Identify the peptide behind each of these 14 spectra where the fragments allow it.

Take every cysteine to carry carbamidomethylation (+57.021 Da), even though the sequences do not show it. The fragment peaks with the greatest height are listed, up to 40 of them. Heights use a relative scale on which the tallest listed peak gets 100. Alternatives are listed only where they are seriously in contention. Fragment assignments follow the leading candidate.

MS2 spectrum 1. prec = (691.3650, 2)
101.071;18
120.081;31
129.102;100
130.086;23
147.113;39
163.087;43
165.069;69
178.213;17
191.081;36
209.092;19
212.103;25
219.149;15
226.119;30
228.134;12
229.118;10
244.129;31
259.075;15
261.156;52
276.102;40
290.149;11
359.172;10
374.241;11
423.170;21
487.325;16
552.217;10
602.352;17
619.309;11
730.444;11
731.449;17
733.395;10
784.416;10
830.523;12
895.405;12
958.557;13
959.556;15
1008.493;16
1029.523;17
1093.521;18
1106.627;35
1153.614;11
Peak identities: 147.113 y(1)+ +K, 261.156 y(2)+ +N, 374.241 y(3)+ +I, 487.325 y(4)+ +L, 602.352 y(5)+ +D, 730.444 y(6)+ +K, 958.557 y(8)+ +EV, 276.102 b(2)+ +M(+15.99)Q, 423.170 b(3)+ +F, 552.217 b(4)+ +E, 129.102 y(1)-H2O+, 130.086 y(1)-NH3+, 244.129 y(2)-NH3+, 212.103 b(2)-CH4SO+, 259.075 b(2)-NH3+, 359.172 b(3)-CH4SO+, 101.071 imm Q, 120.081 imm F, 731.449 y(6)+ isotope, 959.556 y(8)+ isotope
Top hit: M(+15.99)QFEVKDLINK picked at isotope +1 (99%)
PTMs: oxidation on M1

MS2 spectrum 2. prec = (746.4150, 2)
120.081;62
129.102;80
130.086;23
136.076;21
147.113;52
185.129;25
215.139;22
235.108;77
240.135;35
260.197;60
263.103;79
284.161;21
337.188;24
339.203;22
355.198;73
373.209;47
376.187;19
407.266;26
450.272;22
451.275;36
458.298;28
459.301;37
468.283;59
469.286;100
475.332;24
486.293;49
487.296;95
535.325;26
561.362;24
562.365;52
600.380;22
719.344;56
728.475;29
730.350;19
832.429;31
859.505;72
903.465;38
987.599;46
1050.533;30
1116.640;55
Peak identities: 147.113 y(1)+ +K, 260.197 y(2)+ +L, 407.266 y(3)+ +F, 535.325 y(4)+ +Q, 859.505 y(7)+ +NPI, 987.599 y(8)+ +K, 1116.640 y(9)+ +E, 263.103 b(2)+ +N(+0.98)F, 376.187 b(3)+ +I, 129.102 y(1)-H2O+, 130.086 y(1)-NH3+, 235.108 a(2)+, 339.203 int(PIQ), 120.081 imm F
Top hit: N(+0.98)FIEKNPIQFLK (99%)
PTMs: deamidation on N1

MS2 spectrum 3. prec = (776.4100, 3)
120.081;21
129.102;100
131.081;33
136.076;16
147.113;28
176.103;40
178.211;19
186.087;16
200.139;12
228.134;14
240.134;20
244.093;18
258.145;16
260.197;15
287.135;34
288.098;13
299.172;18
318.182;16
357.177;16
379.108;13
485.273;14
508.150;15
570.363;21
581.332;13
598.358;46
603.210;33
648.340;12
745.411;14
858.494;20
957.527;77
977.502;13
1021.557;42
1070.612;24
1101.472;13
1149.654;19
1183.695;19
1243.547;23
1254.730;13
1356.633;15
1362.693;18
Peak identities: no ion series assigned
Top hit: no peptide assigned

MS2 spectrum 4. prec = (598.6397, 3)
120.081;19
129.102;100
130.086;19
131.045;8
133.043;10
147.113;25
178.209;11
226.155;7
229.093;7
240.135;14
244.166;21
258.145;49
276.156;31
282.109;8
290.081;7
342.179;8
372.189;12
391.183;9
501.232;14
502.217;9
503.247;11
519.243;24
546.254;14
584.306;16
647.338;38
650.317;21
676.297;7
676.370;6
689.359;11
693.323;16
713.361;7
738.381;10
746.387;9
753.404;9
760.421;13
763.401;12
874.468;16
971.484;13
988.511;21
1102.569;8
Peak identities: 147.113 y(1)+ +K, 276.156 y(2)+ +E, 391.183 y(3)+ +D, 519.243 y(4)+ +Q, 647.338 y(5)+ +K, 760.421 y(6)+ +L, 874.468 y(7)+ +N, 988.511 y(8)+ +N, 689.359 y(11)++ +EFI, 753.404 y(12)++ +K, 129.102 y(1)-H2O+, 130.086 y(1)-NH3+, 258.145 y(2)-H2O+, 501.232 y(4)-H2O+, 502.217 y(4)-NH3+, 971.484 y(8)-NH3+, 229.093 int(NN), 342.179 int(INN), 372.189 int(KQD), 120.081 imm F
Top hit: (+42.01)-SGTKEFINNLKQDEK picked at isotope +1 (99%)
PTMs: acetylation on the N-terminus

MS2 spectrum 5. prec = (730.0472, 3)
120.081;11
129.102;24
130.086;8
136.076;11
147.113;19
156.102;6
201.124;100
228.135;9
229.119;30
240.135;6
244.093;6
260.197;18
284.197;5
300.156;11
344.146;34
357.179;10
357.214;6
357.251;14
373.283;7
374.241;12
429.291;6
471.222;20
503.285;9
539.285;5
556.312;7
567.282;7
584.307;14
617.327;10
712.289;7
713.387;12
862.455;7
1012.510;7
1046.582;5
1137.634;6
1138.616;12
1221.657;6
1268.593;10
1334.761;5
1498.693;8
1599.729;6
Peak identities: no ion series assigned
Top hit: no reliable match

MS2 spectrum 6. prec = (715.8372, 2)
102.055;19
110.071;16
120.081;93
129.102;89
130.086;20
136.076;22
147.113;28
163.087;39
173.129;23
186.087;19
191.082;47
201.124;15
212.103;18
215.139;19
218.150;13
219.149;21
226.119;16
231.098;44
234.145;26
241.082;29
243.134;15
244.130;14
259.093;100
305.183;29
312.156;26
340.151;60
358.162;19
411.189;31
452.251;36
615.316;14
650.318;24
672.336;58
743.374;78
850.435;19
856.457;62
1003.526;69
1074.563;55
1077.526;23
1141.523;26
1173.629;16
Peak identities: no ion series assigned
Top hit: unknown

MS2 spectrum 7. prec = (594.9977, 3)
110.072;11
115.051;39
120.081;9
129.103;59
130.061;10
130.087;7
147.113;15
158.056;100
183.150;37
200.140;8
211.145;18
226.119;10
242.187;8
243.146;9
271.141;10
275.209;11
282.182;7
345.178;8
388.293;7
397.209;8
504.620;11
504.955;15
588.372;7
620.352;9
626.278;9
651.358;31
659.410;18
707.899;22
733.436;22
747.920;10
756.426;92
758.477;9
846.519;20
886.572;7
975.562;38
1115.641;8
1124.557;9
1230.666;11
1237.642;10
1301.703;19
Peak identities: no ion series assigned
Top hit: none found

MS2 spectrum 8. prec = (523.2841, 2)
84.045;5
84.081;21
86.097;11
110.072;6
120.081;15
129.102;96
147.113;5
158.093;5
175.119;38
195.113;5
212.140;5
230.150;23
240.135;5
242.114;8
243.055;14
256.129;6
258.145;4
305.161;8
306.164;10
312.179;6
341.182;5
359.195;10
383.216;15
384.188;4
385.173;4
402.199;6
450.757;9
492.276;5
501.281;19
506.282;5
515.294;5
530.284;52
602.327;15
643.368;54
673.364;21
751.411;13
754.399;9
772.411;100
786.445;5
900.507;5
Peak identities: 175.119 y(1)+ +R, 312.179 y(2)+ +H, 383.216 y(3)+ +A, 530.284 y(4)+ +F, 643.368 y(5)+ +I, 772.411 y(6)+ +E, 900.507 y(7)+ +K, 450.757 y(7)++, 158.093 y(1)-NH3+, 754.399 y(6)-H2O+, 230.150 int(KE-CO), 240.135 int(KE-H2O), 258.145 int(KE), 84.045 imm E-H2O, 84.081 imm K-NH3, 86.097 imm L/I, 110.072 imm H, 120.081 imm F
Top hit: (+42.01)-TKEIFAHR picked at isotope +2 (90%)
PTMs: acetylation on the N-terminus

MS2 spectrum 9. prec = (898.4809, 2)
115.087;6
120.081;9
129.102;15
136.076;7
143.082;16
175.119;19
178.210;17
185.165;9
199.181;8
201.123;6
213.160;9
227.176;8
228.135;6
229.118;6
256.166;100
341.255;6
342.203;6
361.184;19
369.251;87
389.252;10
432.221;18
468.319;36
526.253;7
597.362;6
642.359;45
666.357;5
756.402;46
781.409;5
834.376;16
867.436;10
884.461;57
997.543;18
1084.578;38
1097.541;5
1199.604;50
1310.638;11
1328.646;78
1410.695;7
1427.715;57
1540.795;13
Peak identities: 175.119 y(1)+ +R, 361.184 y(3)+ +GE, 432.221 y(4)+ +A, 642.359 y(6)+ +PI, 756.402 y(7)+ +N, 884.461 y(8)+ +Q, 997.543 y(9)+ +I, 1084.578 y(10)+ +S, 1199.604 y(11)+ +D, 1328.646 y(12)+ +E, 1427.715 y(13)+ +V, 1540.795 y(14)+ +I, 867.436 y(8)-NH3+, 1310.638 y(12)-H2O+, 1410.695 y(13)-NH3+, 227.176 a(2)+, 185.165 int(IV-CO), 201.123 int(SI), 213.160 int(IV), 229.118 int(VE), 342.203 int(IVE)
Top hit: (+42.01)-VIIVEDSIQNPIAGER picked at isotope +1 (90%)
PTMs: acetylation on the N-terminus

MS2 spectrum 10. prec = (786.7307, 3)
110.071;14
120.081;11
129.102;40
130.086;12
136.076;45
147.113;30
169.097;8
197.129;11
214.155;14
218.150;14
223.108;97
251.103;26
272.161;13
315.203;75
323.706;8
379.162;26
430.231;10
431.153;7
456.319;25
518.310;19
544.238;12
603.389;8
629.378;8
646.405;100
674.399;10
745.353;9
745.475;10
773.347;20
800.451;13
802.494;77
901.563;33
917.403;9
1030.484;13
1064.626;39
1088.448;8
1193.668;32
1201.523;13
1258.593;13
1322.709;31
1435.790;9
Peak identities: 147.113 y(1)+ +K, 646.405 y(5)+, 323.706 y(5)++, 745.475 y(6)+ +V, 802.494 y(7)+ +G, 901.563 y(8)+ +V, 1064.626 y(9)+ +Y, 1193.668 y(10)+ +E, 1322.709 y(11)+ +E, 1435.790 y(12)+ +L, 251.103 b(2)+ +SY, 379.162 b(3)+ +Q, 129.102 y(1)-H2O+, 130.086 y(1)-NH3+, 629.378 y(5)-NH3+, 223.108 a(2)+, 197.129 int(VP), 431.153 int(SNDN), 120.081 imm F, 136.076 imm Y
Top hit: SYQISNDNLEEYVGVPVFRK picked at isotope +1 (85%)
PTMs: none

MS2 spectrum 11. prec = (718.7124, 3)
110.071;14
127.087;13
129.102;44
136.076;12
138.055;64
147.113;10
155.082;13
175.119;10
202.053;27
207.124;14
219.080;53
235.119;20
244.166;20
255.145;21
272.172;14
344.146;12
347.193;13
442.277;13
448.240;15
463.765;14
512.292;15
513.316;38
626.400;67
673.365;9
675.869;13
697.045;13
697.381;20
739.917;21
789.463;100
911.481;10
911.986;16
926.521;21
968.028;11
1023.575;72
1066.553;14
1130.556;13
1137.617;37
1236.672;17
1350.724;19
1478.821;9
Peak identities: 175.119 y(1)+ +R, 272.172 y(2)+ +P, 442.277 y(4)+ +AV, 513.316 y(5)+ +A, 626.400 y(6)+ +I, 789.463 y(7)+ +Y, 926.521 y(8)+ +H, 463.765 y(8)++, 1023.575 y(9)+ +P, 512.292 y(9)++, 1137.617 y(10)+ +N, 1350.724 y(12)+ +NV, 675.869 y(12)++, 1478.821 y(13)+ +K, 739.917 y(13)++, 911.481 y(16)++ +DDI, 968.028 y(17)++ +L, 219.080 b(2)+ +AM(+15.99), 1130.556 b(10)+, 255.145 y(2)-NH3+, 155.082 b(2)-CH4SO+, 1066.553 b(10)-CH4SO+, 697.045 precursor-CH4SO+++, 207.124 int(PH-CO), 235.119 int(PH), 344.146 int(LDD), 110.071 imm H, 136.076 imm Y, 697.381 precursor-CH4SO+++ isotope, 911.986 y(16)++ isotope
Top hit: AM(+15.99)LDDIKNVNPHYIAAVPR picked at isotope +1 (99%)
PTMs: oxidation on M2

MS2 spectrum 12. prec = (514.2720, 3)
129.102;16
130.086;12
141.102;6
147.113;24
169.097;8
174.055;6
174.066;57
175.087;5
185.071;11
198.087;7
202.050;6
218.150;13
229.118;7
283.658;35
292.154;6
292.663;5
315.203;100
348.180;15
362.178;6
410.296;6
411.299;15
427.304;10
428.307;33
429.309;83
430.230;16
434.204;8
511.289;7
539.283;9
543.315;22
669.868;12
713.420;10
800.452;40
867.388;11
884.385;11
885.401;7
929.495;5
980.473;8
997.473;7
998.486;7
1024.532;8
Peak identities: 147.113 y(1)+ +K, 218.150 y(2)+ +A, 315.203 y(3)+ +P, 430.230 y(4)+ +N(+0.98), 543.315 y(5)+ +I, 713.420 y(7)+ +GI, 129.102 y(1)-H2O+, 130.086 y(1)-NH3+
Top hit: (+42.01)-SIDEIIN(+0.98)GIIN(+0.98)PAK (90%)
PTMs: acetylation on the N-terminus, deamidation on N7 and deamidation on N11

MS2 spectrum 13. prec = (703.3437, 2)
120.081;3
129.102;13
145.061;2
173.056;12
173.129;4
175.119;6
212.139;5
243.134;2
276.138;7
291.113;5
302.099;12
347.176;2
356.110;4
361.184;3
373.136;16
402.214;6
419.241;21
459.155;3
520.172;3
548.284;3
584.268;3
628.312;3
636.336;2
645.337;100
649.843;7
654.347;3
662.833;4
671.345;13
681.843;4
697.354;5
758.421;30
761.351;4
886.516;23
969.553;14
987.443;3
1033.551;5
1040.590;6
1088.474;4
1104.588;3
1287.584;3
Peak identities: 175.119 y(1)+ +R, 419.241 y(3)+ +PF, 548.284 y(4)+ +E, 645.337 y(5)+ +P, 758.421 y(6)+ +I, 886.516 y(7)+ +K, 1033.551 y(8)+ +M(+15.99), 1104.588 y(9)+ +A, 402.214 y(3)-NH3+, 628.312 y(5)-NH3+, 969.553 y(8)-CH4SO+, 1040.590 y(9)-CH4SO+, 276.138 int(M(+15.99)K), 347.176 int(AM(+15.99)K), 120.081 imm F
Top hit: (+42.01)-EEAM(+15.99)KIPEPFR picked at isotope +1 (90%)
PTMs: acetylation on the N-terminus and oxidation on M4

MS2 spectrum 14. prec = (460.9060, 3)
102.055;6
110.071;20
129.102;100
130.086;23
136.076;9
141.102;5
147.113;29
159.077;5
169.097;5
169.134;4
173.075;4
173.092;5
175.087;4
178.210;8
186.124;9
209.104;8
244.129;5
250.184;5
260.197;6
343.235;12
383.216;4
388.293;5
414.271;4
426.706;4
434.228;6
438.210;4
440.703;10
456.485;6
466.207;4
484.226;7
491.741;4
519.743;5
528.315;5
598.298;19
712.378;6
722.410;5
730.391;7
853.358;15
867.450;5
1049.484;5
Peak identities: 147.113 y(1)+ +K, 343.235 y(3)+ +PV, 414.271 y(4)+ +A, 528.315 y(5)+ +N, 730.391 y(6)+ +W(+15.99), 867.450 y(7)+ +H, 434.228 y(7)++, 491.741 y(8)++ +D, 598.298 y(11)++ +GGV, 186.124 b(2)+ +GK, 484.226 b(9)++, 519.743 b(10)++ +A, 129.102 y(1)-H2O+, 130.086 y(1)-NH3+, 169.097 b(2)-NH3+, 110.071 imm H
Top hit: GKGGVDHW(+15.99)NAPVK (99%)
PTMs: oxidation on W8

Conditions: The analysed material came from Borreliella burgdorferi. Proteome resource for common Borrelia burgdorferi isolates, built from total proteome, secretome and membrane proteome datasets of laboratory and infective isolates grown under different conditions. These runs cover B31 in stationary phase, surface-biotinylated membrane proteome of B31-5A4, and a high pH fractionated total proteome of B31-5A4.